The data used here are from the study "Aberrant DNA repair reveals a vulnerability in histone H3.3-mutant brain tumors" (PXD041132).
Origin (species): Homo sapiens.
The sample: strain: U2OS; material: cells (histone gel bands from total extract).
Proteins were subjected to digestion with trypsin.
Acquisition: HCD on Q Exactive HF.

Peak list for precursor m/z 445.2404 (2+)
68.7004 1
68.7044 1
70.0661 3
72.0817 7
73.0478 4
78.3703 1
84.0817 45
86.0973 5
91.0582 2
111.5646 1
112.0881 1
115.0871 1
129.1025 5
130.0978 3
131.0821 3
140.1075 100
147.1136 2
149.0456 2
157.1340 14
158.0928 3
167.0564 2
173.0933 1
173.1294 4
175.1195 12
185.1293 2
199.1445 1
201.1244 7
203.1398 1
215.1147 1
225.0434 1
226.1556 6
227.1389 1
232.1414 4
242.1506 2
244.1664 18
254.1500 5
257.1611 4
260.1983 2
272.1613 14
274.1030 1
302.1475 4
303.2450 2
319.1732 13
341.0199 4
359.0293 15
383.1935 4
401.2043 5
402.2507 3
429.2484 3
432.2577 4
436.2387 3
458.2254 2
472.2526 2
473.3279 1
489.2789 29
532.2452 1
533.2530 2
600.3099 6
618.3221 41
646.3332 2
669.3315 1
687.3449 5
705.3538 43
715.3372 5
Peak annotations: y1+ (175.1195) | y2+ (232.1414) | y3+ (319.1732) | y4+ (432.2577) | y5+ (489.2789) | y6+ (618.3221) | y7+ (705.3538) | b2+ (272.1613) | b3+ (401.2043) | b4+ (458.2254) | y1-NH3+ (158.0928) | y2-NH3+ (215.1147) | y3-NH3+ (302.1475) | y5-NH3+ (472.2526) | y6-H2O+ (600.3099) | y7-H2O+ (687.3449) | b2-H2O+ (254.1500) | b3-H2O+ (383.1935) | a1+ (157.1340) | a2+ (244.1664) | prec-H2O++ (436.2387) | int. LS-CO (173.1294) | int. LS (201.1244) | int. SEG (274.1030) | imm. L/I (86.0973) | imm. R-NH3 (112.0881)
Best hit: K(+56.03)SEGLSGR (0.80); or (+56.03)-KSEGLSGR (0.10)
Too few site-determining ions to place the modification firmly.
Organism: Homo sapiens
Precursor neutral mass: 888.466 Da